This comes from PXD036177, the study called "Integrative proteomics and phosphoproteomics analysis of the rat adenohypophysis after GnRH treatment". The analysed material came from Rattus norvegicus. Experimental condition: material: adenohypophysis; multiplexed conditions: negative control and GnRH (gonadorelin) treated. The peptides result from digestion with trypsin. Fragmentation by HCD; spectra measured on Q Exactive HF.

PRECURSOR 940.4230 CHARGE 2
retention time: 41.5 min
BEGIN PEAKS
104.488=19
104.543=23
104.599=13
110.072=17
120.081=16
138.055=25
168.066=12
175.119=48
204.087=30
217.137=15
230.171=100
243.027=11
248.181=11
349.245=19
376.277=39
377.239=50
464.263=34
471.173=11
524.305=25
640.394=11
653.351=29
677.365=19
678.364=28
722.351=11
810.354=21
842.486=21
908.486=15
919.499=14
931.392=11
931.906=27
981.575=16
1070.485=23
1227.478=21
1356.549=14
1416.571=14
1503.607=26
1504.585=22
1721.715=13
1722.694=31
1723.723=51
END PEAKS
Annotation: 230.171 is tag ion, 377.239 is b1, 175.119 is y1, 464.263 is y4, 653.351 is b3, 931.906 is precursor-NH3²⁺, 1503.607 is y12, 524.305 is b2, 1070.485 is b6, 810.354 is y7, 1227.478 is y10, 349.245 is a1, 120.081 is imm F, 1416.571 is b9, 1356.549 is y11
Candidate: (tmt)-FFEC(cam)QEC(cam)GEAFAR - secure
Modifications: a TMT 6/10/11-plex tag on the N-terminus, carbamidomethylation on C4 and carbamidomethylation on C7
Formula: C79[13C]4H119N20[15N]O25S2
Precursor error: +4.4 ppm
Observed mass: 1878.831 Da
Residues whose order the peaks leave open: C4-E6, C7-E9, A10-A12